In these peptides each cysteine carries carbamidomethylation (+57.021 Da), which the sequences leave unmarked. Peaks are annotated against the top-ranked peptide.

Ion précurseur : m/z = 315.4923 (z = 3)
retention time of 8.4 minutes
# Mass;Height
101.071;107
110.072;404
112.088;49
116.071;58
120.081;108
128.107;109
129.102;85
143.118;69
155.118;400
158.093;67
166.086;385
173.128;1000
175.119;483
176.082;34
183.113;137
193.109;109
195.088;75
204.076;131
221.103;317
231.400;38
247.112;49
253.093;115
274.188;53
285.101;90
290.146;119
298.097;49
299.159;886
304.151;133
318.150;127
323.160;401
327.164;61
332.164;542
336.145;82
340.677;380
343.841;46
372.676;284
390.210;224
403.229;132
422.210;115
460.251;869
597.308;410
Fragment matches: 110.07 immonium H; 112.09 immonium R-NH3; 158.09 y1-NH3; 173.13 a2; 175.12 y1; 183.11 b2-H2O; 195.09 internal HG; 247.11 internal VM[Oxidation]; 285.10 internal M[Oxidation]H; 290.15 y2; 299.16 y5++; 340.68 y6-CH4SO++; 372.68 y6++; 390.21 y7-CH4SO++; 403.23 y3; 422.21 y7++; 460.25 y4; 597.31 y5
Rank 1: TVM[Oxidation]HGLDR
Estimated confidence: 99%
Chemical formula: C38H65N13O13S
Calculated mass: 943.4546 Da
Mass error: +0.5 ppm
Intensity explained: 62%
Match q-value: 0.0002
Precursor neutral mass: 943.455 Da

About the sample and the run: Sample: Salmo salar. Experimental condition: material: blood serum. Enzymatic digestion was performed using trypsin. Fragment spectra were generated by HCD and measured on Q Exactive.